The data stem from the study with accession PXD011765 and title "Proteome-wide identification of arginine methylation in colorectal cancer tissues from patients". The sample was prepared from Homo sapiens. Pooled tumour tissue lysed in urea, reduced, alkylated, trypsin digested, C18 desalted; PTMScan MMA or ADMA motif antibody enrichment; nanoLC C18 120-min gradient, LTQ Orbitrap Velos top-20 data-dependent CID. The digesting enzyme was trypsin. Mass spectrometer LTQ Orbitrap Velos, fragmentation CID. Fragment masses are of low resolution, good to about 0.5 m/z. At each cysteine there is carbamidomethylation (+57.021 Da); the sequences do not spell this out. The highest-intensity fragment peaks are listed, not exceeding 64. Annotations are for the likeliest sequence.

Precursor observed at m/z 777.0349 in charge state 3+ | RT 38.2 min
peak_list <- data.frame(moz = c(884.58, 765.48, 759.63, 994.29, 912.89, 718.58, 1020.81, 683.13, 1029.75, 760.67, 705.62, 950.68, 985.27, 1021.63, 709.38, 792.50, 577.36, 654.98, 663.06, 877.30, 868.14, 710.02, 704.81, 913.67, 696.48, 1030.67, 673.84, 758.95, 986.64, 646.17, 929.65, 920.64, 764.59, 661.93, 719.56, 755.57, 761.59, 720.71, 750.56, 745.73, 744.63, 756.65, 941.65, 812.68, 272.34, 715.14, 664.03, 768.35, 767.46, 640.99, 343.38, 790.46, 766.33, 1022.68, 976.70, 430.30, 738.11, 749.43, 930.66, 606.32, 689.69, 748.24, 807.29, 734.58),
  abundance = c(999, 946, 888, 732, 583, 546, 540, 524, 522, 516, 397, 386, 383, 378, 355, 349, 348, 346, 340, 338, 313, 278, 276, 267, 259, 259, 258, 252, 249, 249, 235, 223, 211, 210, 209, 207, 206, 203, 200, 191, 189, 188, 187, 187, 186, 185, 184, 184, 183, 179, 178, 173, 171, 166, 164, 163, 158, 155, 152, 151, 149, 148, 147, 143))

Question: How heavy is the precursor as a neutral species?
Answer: 2328.083 Da, which is the difference m/z − 1.00728 multiplied by 3.

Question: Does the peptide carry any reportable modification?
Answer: No.

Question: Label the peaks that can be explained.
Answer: [(272.34, "y2 +PR"), (343.38, "y3 +A"), (430.30, "y4 +S"), (577.36, "y5 +F"), (792.50, "y7 +SQ"), (920.64, "y8 +Q"), (790.46, "b7"), (654.98, "b12^2+"), (877.30, "b16^2+"), (950.68, "b17^2+ +F"), (994.29, "b18^2+ +S"), (1029.75, "b19^2+ +A"), (941.65, "b17-H2O^2+"), (705.62, "b13^2+ or y6")]

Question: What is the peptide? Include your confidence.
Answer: RPSFSNTPNSGYTQSQFSAPR 0.99

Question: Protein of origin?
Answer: Caprin-1 (CAPRIN1, Q14444), residues 640 to 660.

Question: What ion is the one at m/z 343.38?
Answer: At m/z 343.38 the ion is y3, which denotes the last 3 residues (APR), charge 1+.

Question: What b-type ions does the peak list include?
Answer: b7, b12, b16, b17, b18 and b19.